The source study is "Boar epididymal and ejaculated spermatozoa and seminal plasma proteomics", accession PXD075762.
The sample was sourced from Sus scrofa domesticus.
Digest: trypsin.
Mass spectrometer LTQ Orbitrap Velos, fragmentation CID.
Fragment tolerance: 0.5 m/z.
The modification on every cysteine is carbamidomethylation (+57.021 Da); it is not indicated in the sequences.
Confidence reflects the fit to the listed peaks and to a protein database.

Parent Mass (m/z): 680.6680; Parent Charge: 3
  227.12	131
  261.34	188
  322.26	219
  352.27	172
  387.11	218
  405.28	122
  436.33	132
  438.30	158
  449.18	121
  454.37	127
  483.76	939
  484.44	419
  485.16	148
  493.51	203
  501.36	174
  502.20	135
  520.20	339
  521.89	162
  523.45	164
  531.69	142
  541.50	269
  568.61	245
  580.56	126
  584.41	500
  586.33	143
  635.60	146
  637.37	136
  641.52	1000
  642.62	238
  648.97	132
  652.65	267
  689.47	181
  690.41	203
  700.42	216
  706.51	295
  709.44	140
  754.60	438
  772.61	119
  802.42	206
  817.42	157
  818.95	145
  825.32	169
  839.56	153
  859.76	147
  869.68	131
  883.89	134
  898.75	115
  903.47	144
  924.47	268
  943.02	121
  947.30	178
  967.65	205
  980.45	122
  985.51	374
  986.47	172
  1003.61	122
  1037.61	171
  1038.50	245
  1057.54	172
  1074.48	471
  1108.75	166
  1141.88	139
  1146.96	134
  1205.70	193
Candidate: EDCFTGHGVAPDIGPIINK 99%
PTMs: only the fixed ones
Molecular formula: C89H138N24O29S
Precursor error: +1.9 ppm
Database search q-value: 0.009
Organism: Sus scrofa
Order not fixed by the main ion series: E1-D2, F4-V9, P15-I17, N18-K19
Fragment annotation: b2-H2O (227.12); y2 (261.34); b3-H2O (387.11); b3 (405.28); y9++ (483.76); b9-H2O++ (493.51); y5 (584.41); b11++ (586.33); y6 (641.52); y6 isotope (642.62); b13++ (700.42); y7 (754.60); y8 (869.68); y17++ (898.75); b9-H2O (985.51); b9-H2O isotope (986.47); b9 (1003.61); y10 (1037.61); b10 (1074.48)